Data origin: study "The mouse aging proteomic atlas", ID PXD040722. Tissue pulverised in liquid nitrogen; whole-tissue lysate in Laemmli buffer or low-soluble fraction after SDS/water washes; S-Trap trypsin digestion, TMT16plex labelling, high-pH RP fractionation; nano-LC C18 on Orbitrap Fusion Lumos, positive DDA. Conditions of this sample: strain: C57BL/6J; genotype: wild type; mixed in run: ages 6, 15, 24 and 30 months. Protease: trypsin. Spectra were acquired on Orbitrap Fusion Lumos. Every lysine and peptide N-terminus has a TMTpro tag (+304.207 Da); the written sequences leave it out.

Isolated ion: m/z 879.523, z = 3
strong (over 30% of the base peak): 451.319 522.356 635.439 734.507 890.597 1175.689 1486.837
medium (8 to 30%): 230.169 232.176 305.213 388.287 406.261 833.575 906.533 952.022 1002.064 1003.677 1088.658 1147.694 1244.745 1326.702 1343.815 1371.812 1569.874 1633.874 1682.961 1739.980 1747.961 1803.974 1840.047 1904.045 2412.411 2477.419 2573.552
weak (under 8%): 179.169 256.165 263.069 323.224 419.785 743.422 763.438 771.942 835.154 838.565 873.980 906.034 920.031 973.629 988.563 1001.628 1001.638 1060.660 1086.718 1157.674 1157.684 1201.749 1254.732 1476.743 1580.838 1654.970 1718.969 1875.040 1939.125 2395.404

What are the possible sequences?
- TKYSSPVDM(+15.99)LGVVLAK (confidence 0.99)

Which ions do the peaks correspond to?
* 256.165 = int GVV
* 263.069 = int DM(+15.99)
* 305.213 = intact tag
* 406.261 = b(1)
* 419.785 = b(2)^2
* 451.319 = y(1)
* 522.356 = y(2)
* 635.439 = y(3)
* 734.507 = y(4)
* 833.575 = y(5)
* 838.565 = b(2)
* 873.980 = b(10)^2
* 890.597 = y(6)
* 952.022 = b(12)^2
* 973.629 = a(3)
* 1001.628 = b(3)
* 1003.677 = y(7)
* 1060.660 = a(4)
* 1086.718 = y(8)-CH4SO
* 1088.658 = b(4)
* 1147.694 = a(5)
* 1157.684 = b(5)-H2O
* 1175.689 = b(5)
* 1201.749 = y(9)-CH4SO
* 1254.732 = b(6)-H2O
* 1343.815 = a(7)
* 1371.812 = b(7)
* 1486.837 = b(8)
* 1569.874 = b(9)-CH4SO
* 1633.874 = b(9)
* 1682.961 = b(10)-CH4SO
* 1739.980 = b(11)-CH4SO
* 1803.974 = b(11)

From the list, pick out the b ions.
b1, b2, b3, b4, b5, b7, b8, b9, b10, b11 and b12.

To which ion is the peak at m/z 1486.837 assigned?
m/z 1486.837: b(8), the first 8 residues (TKYSSPVD), charge 1+.

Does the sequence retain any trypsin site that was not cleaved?
1 altogether: after K2.